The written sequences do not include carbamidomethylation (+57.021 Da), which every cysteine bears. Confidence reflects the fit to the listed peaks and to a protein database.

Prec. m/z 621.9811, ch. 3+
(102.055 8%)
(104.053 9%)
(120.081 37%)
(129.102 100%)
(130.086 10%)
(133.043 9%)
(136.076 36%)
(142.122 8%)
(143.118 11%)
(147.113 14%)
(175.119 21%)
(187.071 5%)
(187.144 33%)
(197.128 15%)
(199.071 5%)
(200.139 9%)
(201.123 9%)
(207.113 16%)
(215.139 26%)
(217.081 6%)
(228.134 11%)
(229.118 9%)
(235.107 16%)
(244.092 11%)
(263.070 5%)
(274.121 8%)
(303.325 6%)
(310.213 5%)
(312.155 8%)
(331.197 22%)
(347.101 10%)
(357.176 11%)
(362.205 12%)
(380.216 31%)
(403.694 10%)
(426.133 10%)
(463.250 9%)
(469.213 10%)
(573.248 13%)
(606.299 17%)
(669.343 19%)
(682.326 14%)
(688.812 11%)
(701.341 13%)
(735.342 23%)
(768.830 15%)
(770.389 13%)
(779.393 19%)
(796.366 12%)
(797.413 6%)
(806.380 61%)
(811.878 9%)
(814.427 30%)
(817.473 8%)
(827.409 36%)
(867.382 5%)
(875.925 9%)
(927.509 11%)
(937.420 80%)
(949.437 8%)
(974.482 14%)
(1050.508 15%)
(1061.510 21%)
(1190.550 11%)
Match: LKDTLNEIMAENCGKK
Match probability: 0.99
PTMs: only the fixed ones
Bonds covered: 8 of 15
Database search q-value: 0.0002
Order not shown by the fragments: D3-E7, N12-K15
Explained peaks: 102.055: immonium E; 104.053: immonium M; 129.102: y1-H2O; 130.086: y1-NH3; 133.043: immonium C(cam); 147.113: y1; 357.176: LNE internal; 403.694: y7 2+; 469.213: y8 2+; 606.299: y5; 735.342: y6; 806.380: y7; 811.878: y14 2+; 814.427: b7; 875.925: y15 2+; 927.509: b8; 937.420: y8; 1050.508: y9

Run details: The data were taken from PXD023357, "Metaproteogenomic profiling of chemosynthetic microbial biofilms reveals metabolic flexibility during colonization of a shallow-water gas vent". Sample details: organism: microbial mat metagenome (Epsilon- and Gammaproteobacteria); material: filamentous microbial biofilm; setting: shallow-water marine gas vent, about 3 m depth; extract: total protein, Laemmli buffer and urea, in-gel trypsin digest; method: label-free nanoLC-MS/MS, C18, Q Exactive HF, data-dependent acquisition. Protein digestion was performed with trypsin.